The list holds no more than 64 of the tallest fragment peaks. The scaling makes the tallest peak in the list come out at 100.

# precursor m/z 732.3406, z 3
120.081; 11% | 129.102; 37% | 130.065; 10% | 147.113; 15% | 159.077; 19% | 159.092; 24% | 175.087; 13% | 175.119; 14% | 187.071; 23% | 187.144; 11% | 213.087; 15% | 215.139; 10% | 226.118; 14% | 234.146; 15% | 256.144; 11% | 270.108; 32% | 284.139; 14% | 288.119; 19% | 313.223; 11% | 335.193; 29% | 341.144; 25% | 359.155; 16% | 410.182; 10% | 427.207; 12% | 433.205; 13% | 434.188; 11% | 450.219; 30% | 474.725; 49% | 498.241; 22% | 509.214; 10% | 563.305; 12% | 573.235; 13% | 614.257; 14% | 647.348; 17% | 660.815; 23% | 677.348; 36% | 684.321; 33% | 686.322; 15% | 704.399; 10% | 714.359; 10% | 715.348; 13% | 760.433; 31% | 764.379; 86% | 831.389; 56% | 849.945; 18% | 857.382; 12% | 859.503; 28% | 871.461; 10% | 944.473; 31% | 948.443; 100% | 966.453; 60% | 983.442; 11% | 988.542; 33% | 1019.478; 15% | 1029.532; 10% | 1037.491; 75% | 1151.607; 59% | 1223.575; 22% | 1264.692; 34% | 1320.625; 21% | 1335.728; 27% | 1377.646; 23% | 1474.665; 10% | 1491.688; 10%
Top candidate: GETAMTINGPWAW(+15.99)SNIDTSK
Estimated confidence: highly likely
Calculated mass: 2194.0001 Da
Intensity explained: 58%
Bond coverage: 16 of 19
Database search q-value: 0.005
Measured neutral mass: 2194.000 Da
Residues whose order the peaks leave open: G1-E2, M5-I7
Assignments:
m/z 147.113: y1
m/z 234.146: y2
m/z 335.193: y3
m/z 450.219: y4
m/z 563.305: y5
m/z 677.348: y6
m/z 764.379: y7
m/z 966.453: y8
m/z 1037.491: y9
m/z 1223.575: y10
m/z 1320.625: y11
m/z 660.815: y11²⁺
m/z 1377.646: y12
m/z 1491.688: y13
m/z 187.071: b2
m/z 288.119: b3
m/z 359.155: b4
m/z 129.102: y1-H2O
m/z 948.443: y8-H2O
m/z 474.725: y8-H2O²⁺
m/z 1019.478: y9-H2O
m/z 1474.665: y13-NH3
m/z 270.108: b3-H2O
m/z 341.144: b4-H2O
m/z 573.235: b6-H2O
m/z 686.322: b7-H2O
m/z 857.382: b9-H2O
m/z 159.077: a2
m/z 187.144: int(TI-CO)
m/z 215.139: int(TI)
m/z 256.144: int(PW-CO)
m/z 284.139: int(PW)

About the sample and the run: The origin of the sample is Homo sapiens. Recorded for this sample: material: recombinant DNMT3A1 (1-427) in complex with H3Kc36me2 nucleosomes; treatment: EDC/sulfo-NHS cross-linking; extract: gel bands above DNMT3A1 1-427, tryptic digest. Proteins were proteolysed with trypsin. Data were collected on Orbitrap Fusion Lumos.